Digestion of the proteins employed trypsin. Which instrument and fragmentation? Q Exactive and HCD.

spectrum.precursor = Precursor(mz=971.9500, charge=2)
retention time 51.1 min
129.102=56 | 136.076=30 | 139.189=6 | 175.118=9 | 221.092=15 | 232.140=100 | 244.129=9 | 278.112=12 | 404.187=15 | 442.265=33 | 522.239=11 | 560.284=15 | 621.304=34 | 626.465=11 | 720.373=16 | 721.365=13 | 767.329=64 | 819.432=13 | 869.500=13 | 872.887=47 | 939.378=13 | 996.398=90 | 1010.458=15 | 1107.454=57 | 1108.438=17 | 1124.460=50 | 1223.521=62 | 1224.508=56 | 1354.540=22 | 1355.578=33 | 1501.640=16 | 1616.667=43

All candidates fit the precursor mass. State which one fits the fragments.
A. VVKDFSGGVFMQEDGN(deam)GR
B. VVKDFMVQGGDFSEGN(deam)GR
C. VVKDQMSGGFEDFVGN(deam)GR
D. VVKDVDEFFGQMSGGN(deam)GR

(B)

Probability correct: 99%
Annotation:
- y1, 175.118
- y2, 232.140
- y4, 404.187
- y7, 767.329
- y9, 939.378
- y10, 996.398
- y11, 1124.460
- y12, 1223.521
- y14, 1501.640
- y15, 1616.667
- y16(2+), 872.887
- b4, 442.265
- b6, 720.373
- b7, 819.432
- int KD, 244.129
- int KDFM, 522.239